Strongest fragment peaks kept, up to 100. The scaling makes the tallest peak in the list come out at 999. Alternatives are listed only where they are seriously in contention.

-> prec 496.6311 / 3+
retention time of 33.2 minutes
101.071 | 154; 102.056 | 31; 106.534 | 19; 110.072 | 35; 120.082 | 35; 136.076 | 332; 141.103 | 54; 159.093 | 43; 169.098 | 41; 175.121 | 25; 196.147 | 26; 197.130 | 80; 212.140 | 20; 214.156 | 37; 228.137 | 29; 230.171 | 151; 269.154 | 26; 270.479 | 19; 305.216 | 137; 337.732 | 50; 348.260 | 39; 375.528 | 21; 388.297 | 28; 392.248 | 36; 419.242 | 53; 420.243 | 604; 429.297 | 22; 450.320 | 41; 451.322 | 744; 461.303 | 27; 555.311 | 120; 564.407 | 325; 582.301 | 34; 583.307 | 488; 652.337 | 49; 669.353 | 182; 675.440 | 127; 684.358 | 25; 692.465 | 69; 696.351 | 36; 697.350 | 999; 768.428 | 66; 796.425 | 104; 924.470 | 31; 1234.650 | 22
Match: (tmtpro)-DYNVQIK(tmtpro) (confidence 99%)
Elemental formula: C55[13C]14H112N12[15N]4O19
Error: +5.0 ppm
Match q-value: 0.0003
Protein match: Vigilin (Hdlbp, Q8VDJ3)
Position in protein: 902-908
Species: Mus musculus
Precursor neutral mass: 1486.871 Da
Order not fixed by the main ion series: none
Labelled peaks: 697.35 b3+, 451.32 y1+, 420.24 b1+, 583.31 b2+, 136.08 imm Y, 564.41 y2+, 669.35 a3+, 101.07 imm Q, 305.22 intact tag, 675.44 y3-NH3+, 555.31 a2+, 796.43 b4+, 692.47 y3+, 768.43 a4+, 392.25 a1+, 924.47 b5+, 228.14 internal-VQ

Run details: Species: Mus musculus. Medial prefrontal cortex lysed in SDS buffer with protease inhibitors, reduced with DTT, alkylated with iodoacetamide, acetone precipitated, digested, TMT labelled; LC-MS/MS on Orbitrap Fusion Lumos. Digestion protease: trypsin. For these measurements the instrument was Orbitrap Fusion Lumos.